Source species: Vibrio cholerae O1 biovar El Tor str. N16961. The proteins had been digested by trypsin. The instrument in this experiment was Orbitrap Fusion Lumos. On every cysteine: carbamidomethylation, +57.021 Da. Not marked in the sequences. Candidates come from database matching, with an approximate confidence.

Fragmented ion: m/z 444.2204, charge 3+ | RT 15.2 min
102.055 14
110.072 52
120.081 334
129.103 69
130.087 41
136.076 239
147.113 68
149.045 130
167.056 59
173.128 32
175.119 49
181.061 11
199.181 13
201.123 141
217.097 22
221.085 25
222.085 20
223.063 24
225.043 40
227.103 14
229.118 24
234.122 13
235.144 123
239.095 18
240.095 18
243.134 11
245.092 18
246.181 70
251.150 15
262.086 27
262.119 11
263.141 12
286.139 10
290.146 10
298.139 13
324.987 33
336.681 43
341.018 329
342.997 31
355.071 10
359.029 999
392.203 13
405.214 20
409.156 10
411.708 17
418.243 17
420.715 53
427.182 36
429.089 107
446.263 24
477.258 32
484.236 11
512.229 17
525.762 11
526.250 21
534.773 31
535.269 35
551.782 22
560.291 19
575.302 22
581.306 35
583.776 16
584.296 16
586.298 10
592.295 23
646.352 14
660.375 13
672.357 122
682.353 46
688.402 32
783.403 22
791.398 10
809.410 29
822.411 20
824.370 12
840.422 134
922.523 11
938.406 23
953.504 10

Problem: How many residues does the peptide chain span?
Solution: The peptide has 11 residues.

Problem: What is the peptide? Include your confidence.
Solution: FNM[+15.9949]LHPEAEVK
P(correct): 99%

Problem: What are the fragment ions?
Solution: 102.055 is immonium E; 110.072 is immonium H; 120.081 is immonium F; 129.103 is y1-18; 130.087 is y1-17; 147.113 is y1; 234.122 is a2; 245.092 is b2-17; 246.181 is y2; 262.119 is b2; 298.139 is PEA internal; 336.681 is y6(2+); 405.214 is y7(2+); 409.156 is b3; 427.182 is PEAE internal; 446.263 is y4; 512.229 is NM[+15.9949]LH internal; 526.250 is PEAEV internal; 535.269 is y9(2+); 560.291 is y10-64(2+); 575.302 is y5; 583.776 is b10-18(2+); 592.295 is y10(2+); 672.357 is y6; 791.398 is y7-18; 809.410 is y7; 938.406 is b8-18

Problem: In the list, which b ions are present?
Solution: b2 and b3.